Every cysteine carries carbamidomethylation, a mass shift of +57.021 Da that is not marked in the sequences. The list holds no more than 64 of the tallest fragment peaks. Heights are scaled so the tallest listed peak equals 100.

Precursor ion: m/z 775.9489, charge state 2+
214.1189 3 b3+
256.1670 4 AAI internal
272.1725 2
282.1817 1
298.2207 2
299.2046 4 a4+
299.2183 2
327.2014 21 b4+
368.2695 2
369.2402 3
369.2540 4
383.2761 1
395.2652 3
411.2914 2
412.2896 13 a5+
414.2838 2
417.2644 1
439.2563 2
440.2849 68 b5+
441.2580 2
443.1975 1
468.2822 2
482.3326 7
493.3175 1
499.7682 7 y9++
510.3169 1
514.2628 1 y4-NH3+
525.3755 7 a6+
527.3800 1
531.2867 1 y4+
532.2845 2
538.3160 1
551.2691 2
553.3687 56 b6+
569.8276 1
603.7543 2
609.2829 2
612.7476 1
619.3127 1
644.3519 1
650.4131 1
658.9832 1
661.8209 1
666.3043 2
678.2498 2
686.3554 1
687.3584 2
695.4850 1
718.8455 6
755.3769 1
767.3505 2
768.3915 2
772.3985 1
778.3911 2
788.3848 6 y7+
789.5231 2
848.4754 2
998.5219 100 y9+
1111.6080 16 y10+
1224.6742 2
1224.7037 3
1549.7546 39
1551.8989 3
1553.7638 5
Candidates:
1) AAAILIPIGAEDQLR | 0.99
PTMs: none
Intensity explained: 69%
Bonds covered: 6 of 14
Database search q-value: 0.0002
Protein: Elongation factor G (fusA, B2UMU2)
Location: 180-194
Taxon: Akkermansia muciniphila
Specificity: one end was not made by the enzyme

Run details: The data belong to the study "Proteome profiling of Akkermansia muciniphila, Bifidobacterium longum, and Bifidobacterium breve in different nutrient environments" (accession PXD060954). Species of origin: Akkermansia muciniphila ATCC BAA-835. Sample conditions: strain: ATCC BAA-835; treatment: monoculture; medium: BHI base medium; material: cell pellet; time: 24 h. Enzyme used for proteolysis: trypsin. Run on timsTOF Pro.